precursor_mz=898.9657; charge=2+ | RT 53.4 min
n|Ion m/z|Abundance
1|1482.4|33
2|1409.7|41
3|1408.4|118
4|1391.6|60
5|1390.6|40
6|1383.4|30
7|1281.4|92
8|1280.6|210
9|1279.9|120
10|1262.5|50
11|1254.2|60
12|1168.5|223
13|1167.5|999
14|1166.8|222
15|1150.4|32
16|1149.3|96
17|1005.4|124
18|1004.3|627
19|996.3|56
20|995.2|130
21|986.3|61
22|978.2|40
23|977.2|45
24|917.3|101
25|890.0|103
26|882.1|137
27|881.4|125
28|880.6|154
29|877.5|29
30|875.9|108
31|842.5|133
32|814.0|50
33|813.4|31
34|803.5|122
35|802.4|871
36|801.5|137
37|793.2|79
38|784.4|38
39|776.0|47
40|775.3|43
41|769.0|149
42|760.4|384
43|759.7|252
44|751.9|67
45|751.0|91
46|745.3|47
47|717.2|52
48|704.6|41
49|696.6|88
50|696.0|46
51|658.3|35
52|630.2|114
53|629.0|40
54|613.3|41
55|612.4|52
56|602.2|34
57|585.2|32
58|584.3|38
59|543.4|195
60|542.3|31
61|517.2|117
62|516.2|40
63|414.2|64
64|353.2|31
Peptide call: LFQQIYSDGSDEVK[Label:13C(6)]R[Label:13C(6)] (prob. 0.99)
Modified residues: a heavy SILAC label on K14 and a heavy SILAC label on R15
Monoisotopic mass: 1795.9143 Da
Backbone bonds with an ion: 13 of 14
What each peak is: 414.2 -> y3, 517.2 -> b4, 543.4 -> y4, 584.3 -> y10^2, 602.2 -> a5, 612.4 -> b5-H2O, 630.2 -> b5, 658.3 -> y5, 745.3 -> y6, 769.0 -> y13^2, 775.3 -> b6-H2O, 784.4 -> y7-H2O, 793.2 -> b6, 802.4 -> y7, 803.5 -> y7 isotope, 842.5 -> y14^2, 880.6 -> b7, 890.0 -> prec-H2O^2, 917.3 -> y8, 977.2 -> b8-H2O, 986.3 -> y9-H2O, 995.2 -> b8, 996.3 -> b8 isotope, 1004.3 -> y9, 1005.4 -> y9 isotope, 1149.3 -> y10-H2O, 1167.5 -> y10, 1168.5 -> y10 isotope, 1262.5 -> y11-H2O, 1280.6 -> y11, 1281.4 -> y11 isotope, 1383.4 -> b12, 1390.6 -> y12-H2O, 1391.6 -> y12-NH3, 1408.4 -> y12, 1482.4 -> b13

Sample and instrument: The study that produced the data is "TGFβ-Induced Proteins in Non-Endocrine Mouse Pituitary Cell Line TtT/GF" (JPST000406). Organism(s): Mus musculus. Conditions of this sample: strain: TtT/GF; material: cultured cells; silac mix: vehicle (light) and SB431542 TGFβ receptor I inhibitor (heavy); fraction: fraction 4. The peptides come from proteins digested with trypsin. MS/MS acquired on LTQ Orbitrap. Low-resolution MS/MS; allow 0.5 m/z on fragment masses.